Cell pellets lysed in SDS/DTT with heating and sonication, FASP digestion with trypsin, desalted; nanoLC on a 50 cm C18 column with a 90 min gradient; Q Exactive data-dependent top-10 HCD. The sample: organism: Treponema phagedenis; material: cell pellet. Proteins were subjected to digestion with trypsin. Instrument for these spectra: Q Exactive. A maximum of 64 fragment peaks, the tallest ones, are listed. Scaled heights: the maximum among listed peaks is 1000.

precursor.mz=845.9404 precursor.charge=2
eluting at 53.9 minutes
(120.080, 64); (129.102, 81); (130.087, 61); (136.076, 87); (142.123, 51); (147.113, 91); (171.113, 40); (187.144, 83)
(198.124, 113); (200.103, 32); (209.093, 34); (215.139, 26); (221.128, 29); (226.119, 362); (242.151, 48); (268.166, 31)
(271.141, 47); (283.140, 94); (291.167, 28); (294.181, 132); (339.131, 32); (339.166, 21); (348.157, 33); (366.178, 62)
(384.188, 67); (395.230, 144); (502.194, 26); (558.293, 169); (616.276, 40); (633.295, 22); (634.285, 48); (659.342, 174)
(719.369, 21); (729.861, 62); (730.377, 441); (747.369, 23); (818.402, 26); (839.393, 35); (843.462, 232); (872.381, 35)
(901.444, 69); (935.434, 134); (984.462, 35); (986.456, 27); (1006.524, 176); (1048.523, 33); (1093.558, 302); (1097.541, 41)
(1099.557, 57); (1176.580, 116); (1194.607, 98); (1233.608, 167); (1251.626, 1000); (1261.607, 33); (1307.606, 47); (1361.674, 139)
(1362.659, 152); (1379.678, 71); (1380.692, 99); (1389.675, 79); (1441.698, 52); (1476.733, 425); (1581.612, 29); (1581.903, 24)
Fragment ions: 147.11 y1, 294.18 y2, 395.23 y3, 558.29 y4, 659.34 y5, 730.38 y6, 843.46 y7, 1006.52 y8, 1093.56 y9, 1194.61 y10, 1251.63 y11, 1379.68 y12, 1476.73 y13, 215.14 b2, 129.10 y1-H2O, 130.09 y1-NH3, 1233.61 y11-H2O, 1361.67 y12-H2O, 1362.66 y12-NH3, 729.86 y13-H2O 2+, 187.14 a2, 198.12 internal PQ-CO, 226.12 internal PQ, 283.14 internal PQG, 384.19 internal TPQG, 634.29 internal PQGTSY, 120.08 imm. F, 136.08 imm. Y, 1380.69 y12 13C
Sequences that fit:
1) LTPQGTSYIATYTFK	very high
PTMs: none; Monoisotopic mass: 1689.8614 Da; Explained intensity: 78%; Bond coverage: 13 of 14; Precursor neutral mass: 1689.866 Da; Order not shown by the fragments: L1-T2